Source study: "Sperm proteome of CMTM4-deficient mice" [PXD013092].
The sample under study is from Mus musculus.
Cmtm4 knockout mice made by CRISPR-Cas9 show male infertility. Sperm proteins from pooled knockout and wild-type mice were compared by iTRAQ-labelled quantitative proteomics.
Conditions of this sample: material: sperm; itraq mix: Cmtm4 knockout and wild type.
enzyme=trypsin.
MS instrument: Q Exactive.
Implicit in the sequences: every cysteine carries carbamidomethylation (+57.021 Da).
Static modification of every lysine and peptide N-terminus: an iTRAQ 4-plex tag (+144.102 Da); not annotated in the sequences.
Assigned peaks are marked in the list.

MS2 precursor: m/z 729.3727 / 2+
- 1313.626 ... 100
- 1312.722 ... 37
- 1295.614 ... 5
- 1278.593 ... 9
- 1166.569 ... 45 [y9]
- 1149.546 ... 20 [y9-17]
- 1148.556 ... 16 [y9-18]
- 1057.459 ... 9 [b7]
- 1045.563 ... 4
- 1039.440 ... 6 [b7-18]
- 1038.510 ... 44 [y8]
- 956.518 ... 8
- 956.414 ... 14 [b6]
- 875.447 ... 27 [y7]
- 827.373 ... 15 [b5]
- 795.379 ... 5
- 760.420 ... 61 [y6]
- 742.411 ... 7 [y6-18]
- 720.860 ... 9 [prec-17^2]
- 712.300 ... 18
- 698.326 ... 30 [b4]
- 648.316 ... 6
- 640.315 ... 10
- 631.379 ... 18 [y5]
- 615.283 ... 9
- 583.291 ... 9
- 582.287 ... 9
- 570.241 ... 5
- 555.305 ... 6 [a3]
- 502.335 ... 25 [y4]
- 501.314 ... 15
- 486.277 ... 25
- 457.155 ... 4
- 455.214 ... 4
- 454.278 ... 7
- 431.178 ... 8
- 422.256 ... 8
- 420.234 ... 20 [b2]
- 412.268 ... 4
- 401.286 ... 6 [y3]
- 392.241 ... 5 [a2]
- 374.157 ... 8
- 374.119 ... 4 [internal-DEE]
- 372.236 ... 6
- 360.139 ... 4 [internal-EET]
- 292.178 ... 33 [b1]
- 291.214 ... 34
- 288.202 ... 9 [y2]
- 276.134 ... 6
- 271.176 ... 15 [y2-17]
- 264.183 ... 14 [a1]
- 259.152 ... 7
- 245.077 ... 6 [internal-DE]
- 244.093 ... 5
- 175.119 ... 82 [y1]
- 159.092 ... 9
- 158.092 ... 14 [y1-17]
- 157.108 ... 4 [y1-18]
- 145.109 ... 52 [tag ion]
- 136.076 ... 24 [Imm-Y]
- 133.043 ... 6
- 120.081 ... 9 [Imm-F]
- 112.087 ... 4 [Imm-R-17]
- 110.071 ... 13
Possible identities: {"FQYDEETLLR": 0.99}
Modified residues: only the fixed ones | Formula: C63[13C]3H100N15[15N]O21 | Bonds covered: 9 of 9 | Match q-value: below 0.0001 | From protein: Cilia- and flagella-associated protein 44 (Cfap44, E9Q5M6) | Protein positions: 1255-1264 | Taxon: Mus musculus